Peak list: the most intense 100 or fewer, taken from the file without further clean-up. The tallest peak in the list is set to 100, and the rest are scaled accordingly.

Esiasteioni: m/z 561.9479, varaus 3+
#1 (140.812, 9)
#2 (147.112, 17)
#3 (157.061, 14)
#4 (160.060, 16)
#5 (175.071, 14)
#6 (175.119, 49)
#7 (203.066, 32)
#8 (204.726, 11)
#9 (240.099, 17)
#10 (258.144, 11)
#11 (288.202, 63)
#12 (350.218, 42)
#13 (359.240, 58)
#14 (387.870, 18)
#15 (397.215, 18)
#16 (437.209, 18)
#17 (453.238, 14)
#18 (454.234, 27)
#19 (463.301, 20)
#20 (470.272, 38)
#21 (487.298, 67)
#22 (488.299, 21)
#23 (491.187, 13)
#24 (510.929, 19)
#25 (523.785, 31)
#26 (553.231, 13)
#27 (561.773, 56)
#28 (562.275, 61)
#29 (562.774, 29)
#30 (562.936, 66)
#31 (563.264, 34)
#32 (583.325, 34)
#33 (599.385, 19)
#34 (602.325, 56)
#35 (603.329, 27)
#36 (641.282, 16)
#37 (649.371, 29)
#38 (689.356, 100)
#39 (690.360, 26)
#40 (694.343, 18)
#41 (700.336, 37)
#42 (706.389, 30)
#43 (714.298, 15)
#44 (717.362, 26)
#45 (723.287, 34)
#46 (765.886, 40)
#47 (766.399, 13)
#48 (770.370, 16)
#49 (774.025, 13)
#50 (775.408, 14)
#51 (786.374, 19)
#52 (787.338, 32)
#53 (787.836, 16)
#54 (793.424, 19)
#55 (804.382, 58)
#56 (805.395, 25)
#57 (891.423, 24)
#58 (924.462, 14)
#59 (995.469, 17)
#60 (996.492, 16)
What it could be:
* VIHLGEGSSDSDQAIR [0.99]
Modifications: none; Chemical formula: C69H114N22O27; Monoisotopic mass: 1682.8224 Da; Precursor error: -0.3 ppm; Explained intensity: 51%; Bond coverage: 12 of 15; From protein: Protein FAM234A (Fam234a, Q8C0Z1); Protein's organism: Mus musculus; Order taken from the database: V1-H3, G5-E6
Assignments:
- 157.061: int(SS-H2O)
- 175.071: int(SS)
- 175.119: y(1)
- 203.066: int(SD)
- 288.202: y(2)
- 350.218: b(3)
- 359.240: y(3)
- 397.215: b(8) 2+
- 437.209: y(8)-H2O 2+
- 463.301: b(4)
- 470.272: y(4)-NH3
- 487.298: y(4)
- 488.299: y(4) isotope
- 602.325: y(5)
- 603.329: y(5) isotope
- 649.371: b(6)
- 689.356: y(6)
- 690.360: y(6) isotope
- 706.389: b(7)
- 775.408: b(8)-H2O
- 786.374: y(7)-H2O
- 793.424: b(8)
- 804.382: y(7)
- 891.423: y(8)
- 995.469: b(10)

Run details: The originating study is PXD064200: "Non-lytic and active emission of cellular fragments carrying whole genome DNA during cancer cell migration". Sample from Mus musculus. enzyme=trypsin. Recorded on Orbitrap Fusion.